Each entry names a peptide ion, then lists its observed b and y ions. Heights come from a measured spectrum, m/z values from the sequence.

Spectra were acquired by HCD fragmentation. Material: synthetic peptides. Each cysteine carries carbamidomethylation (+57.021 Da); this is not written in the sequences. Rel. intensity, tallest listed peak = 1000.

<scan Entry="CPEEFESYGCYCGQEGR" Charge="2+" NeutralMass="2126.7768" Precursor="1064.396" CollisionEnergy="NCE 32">
<masses>175.119 232.140 258.091 361.183 387.133 489.242 516.176 546.263 663.244 706.294 792.287 869.357 879.319 1029.388 1086.409 1249.472 1336.505 1465.547 1612.615 1741.658 1870.701</masses>
<heights>30 220 230 110 680 30 340 230 140 260 140 170 40 200 1000 550 900 520 400 220 100</heights>
<label>"y1" "y2" "b2" "y3" "b3" "y4" "b4" "y5" "b5" "y6" "b6" "y7" "b7" "y8" "y9" "y10" "y11" "y12" "y13" "y14" "y15"</label>
</scan>

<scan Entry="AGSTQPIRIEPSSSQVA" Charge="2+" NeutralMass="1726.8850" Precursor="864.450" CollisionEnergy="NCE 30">
<masses>129.066 189.123 216.098 317.146 317.182 445.204 527.288 619.330 662.846 675.331 706.362 770.392 811.442 819.926 924.526 1053.569 1073.559 1237.654 1283.695 1324.686 1411.718 1539.776</masses>
<heights>50 130 240 60 60 200 50 60 60 380 80 120 170 130 90 1000 90 80 340 120 130 90</heights>
<label>"b2" "y2" "b3" "b4" "y3" "b5" "b10++" "b12++" "b13++" "y7" "b14++" "b15++" "b8" "b16++" "b9" "b10" "y10" "b12" "y12" "b13" "b14" "b15"</label>
</scan>

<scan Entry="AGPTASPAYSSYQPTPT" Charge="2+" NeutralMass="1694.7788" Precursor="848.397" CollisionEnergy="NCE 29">
<masses>217.118 226.119 318.166 327.166 398.203 415.219 485.235 543.277 582.288 653.325 816.389 903.421 990.453 1153.516 1211.558 1281.575 1479.675</masses>
<heights>1000 10 30 30 40 150 60 20 10 30 50 20 10 30 20 80 30</heights>
<label>"y2" "b3" "y3" "b4" "b5" "y4" "b6" "y5" "b7" "b8" "b9" "b10" "b11" "b12" "y11" "b13" "b15"</label>
</scan>

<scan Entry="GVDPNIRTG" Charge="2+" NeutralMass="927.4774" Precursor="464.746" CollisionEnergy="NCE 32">
<masses>157.097 177.087 272.124 329.188 333.188 369.177 386.701 446.272 560.315 657.368 772.395</masses>
<heights>220 20 80 290 80 70 30 90 230 1000 230</heights>
<label>"b2" "y2" "b3" "y6++" "y3" "b4" "y7++" "y4" "y5" "y6" "y7"</label>
</scan>

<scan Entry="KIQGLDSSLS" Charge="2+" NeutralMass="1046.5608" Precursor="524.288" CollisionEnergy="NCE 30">
<masses>106.050 219.134 242.186 306.166 328.192 370.245 371.708 393.198 415.224 427.266 540.350 655.377 742.409 806.389 829.441 942.525</masses>
<heights>560 350 230 20 30 100 30 50 110 50 80 170 130 90 1000 240</heights>
<label>"y1" "y2" "b2" "y3" "b6++" "b3" "b7++" "y4" "b8++" "b4" "b5" "b6" "b7" "y8" "b8" "b9"</label>
</scan>

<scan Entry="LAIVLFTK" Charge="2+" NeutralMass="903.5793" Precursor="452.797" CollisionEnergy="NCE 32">
<masses>147.113 185.128 248.160 298.213 360.736 395.229 397.281 508.313 607.381 720.465 791.503</masses>
<heights>190 950 660 150 20 790 170 990 950 1000 660</heights>
<label>"y1" "b2" "y2" "b3" "y6++" "y3" "b4" "y4" "y5" "y6" "y7"</label>
</scan>

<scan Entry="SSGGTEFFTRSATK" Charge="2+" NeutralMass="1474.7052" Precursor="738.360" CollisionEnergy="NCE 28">
<masses>147.113 175.071 232.093 248.160 289.114 319.198 390.162 406.230 479.261 519.205 543.783 562.331 579.265 594.306 614.783 622.817 651.328 663.378 665.307 666.273 694.844 810.447 813.341 957.515 1070.490 1086.558 1157.522 1187.605 1228.559 1244.627 1301.648 1329.607</masses>
<heights>420 130 20 560 120 100 110 180 30 130 70 160 70 220 20 260 1000 440 80 110 420 710 20 860 120 450 70 130 370 80 170 280</heights>
<label>"y1" "b2" "b3" "y2" "b4" "y3" "b5" "y4" "y8++" "b6" "y9++" "y5" "b11++" "y10++" "b12++" "y11++" "y12++" "y6" "b13++" "b7" "y13++" "y7" "b8" "y8" "b10" "y9" "b11" "y10" "b12" "y11" "y12" "b13"</label>
</scan>

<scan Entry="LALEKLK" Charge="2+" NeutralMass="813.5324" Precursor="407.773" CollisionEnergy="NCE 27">
<masses>147.113 185.128 260.197 298.213 315.713 351.231 388.292 427.255 517.334 555.350 630.419 668.434 701.456</masses>
<heights>60 430 60 20 160 130 140 10 250 90 1000 30 760</heights>
<label>"y1" "b2" "y2" "b3" "y5++" "y6++" "y3" "b4" "y4" "b5" "y5" "b6" "y6"</label>
</scan>

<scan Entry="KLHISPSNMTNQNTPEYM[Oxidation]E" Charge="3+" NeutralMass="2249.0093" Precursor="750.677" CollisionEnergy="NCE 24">
<masses>148.060 242.186 295.096 379.245 382.227 439.248 458.159 492.329 504.768 555.292 579.361 612.314 676.343 684.255 733.364 763.446 783.888 785.302 832.415 877.489 896.936 899.345 978.468 1008.530 1051.985 1109.577 1141.447</masses>
<heights>575 25 825 50 50 150 325 175 200 250 175 125 275 750 350 50 925 125 50 150 1000 50 975 100 400 75 50</heights>
<label>"y1" "b2" "y2" "b3" "b7++" "b8++" "y3" "b4" "b9++" "b10++" "b5" "b11++" "b12++" "y5" "b13++" "b7" "b14++" "y6" "b15++" "b8" "b16++" "y7" "b17++" "b9" "b18++" "b10" "y9"</label>
</scan>